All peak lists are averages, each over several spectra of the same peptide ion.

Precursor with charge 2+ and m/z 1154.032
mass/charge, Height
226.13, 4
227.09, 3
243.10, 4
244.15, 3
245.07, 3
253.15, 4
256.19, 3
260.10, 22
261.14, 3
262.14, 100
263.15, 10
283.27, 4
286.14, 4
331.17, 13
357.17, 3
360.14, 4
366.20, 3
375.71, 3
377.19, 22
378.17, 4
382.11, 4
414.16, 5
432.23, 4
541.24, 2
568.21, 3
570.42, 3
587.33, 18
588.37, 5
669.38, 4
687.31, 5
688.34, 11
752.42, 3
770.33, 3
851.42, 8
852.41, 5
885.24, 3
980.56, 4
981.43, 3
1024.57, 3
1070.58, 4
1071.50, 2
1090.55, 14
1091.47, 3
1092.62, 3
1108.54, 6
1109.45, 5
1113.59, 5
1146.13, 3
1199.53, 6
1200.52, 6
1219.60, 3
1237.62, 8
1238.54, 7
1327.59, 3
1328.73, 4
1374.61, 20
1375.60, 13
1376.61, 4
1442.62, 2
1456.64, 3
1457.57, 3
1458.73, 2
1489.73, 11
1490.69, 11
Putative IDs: {"MQATATTLDHEQEYTPIN(+0.98)SR": 0.99}
PTMs: deamidation on N18
Calculated mass: 2306.0485 Da
Backbone bonds with an ion: 12 of 19
From protein: Inner membrane metabolite transport protein YhjE (yhjE, P37643)
Stretches of unproven order: M1-Q2, A5-L8, Y14-T15, P16-I17, S19-R20
Peak assignments:
m/z 243.10: b2-17
m/z 245.07: y2-17
m/z 260.10: b2
m/z 262.14: y2
m/z 331.17: b3
m/z 360.14: y3-17
m/z 377.19: y3
m/z 378.17: y3 M+1
m/z 414.16: b4-18
m/z 432.23: b4
m/z 587.33: y5
m/z 588.37: y5 M+1
m/z 687.31: b7-18
m/z 688.34: y6 or b7-17
m/z 851.42: y7
m/z 980.56: y8
m/z 981.43: y8 M+1
m/z 1024.57: y18^2+
m/z 1070.58: b10
m/z 1071.50: b10 M+1
m/z 1090.55: y9-18
m/z 1108.54: y9
m/z 1109.45: y9 M+1
m/z 1199.53: b11
m/z 1219.60: y10-18
m/z 1237.62: y10
m/z 1238.54: y10 M+1
m/z 1327.59: b12
m/z 1374.61: y11
m/z 1375.60: y11 M+1
m/z 1456.64: b13
m/z 1457.57: b13 M+1
m/z 1489.73: y12
m/z 1490.69: y12 M+1

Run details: organism=Escherichia coli. The fragmentation method was HCD. Expect fragment mass errors of up to 0.5 m/z.